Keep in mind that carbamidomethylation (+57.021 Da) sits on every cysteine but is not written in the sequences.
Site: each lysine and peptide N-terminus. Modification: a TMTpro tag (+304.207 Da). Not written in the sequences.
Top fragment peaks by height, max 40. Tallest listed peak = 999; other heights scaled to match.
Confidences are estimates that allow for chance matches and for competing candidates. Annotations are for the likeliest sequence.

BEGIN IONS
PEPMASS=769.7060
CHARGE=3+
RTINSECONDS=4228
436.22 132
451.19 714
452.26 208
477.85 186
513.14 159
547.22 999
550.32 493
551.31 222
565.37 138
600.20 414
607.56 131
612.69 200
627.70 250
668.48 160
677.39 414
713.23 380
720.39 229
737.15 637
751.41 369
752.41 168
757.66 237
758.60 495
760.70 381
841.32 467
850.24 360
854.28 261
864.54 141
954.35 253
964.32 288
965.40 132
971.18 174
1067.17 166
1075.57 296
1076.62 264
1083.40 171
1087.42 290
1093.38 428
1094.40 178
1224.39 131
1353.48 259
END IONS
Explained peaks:
436.22,b1+
477.85,y8++
513.14,y4+
547.22,b2-H2O+ or b7++
600.20,y5+
607.56,y10++
612.69,b8++
677.39,b9++
713.23,y6+
720.39,y12-H2O++
737.15,b4+
841.32,y7+
850.24,b5+
854.28,b12++
954.35,y8+
964.32,b6+
965.40,b6+ isotope
1067.17,b16++
1083.40,y9+
1093.38,b7+
1094.40,b7+ isotope
1224.39,b8+
1353.48,b9+
Top candidate: MEGDLNEMEIQLSH[Oxidation]ANR (medium)
Precursor neutral mass: 2306.096 Da

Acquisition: The sample analysed here came from Homo sapiens. The study asks how extracellular matrix remodelling in heart failure changes the RNA-binding protein hnRNPC, its localisation to the sarcomeric Z-disk, and alternative splicing. The proteomics part uses hnRNPC immunoprecipitation and TMT-labelled quantitative proteomics. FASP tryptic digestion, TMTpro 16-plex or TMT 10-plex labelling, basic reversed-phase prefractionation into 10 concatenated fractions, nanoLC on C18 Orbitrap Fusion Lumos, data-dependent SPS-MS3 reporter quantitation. Proteolytic enzyme: trypsin. The measurements used Orbitrap Fusion Lumos as the mass spectrometer and CID for fragmentation. Fragment masses are of low resolution, good to about 0.5 m/z.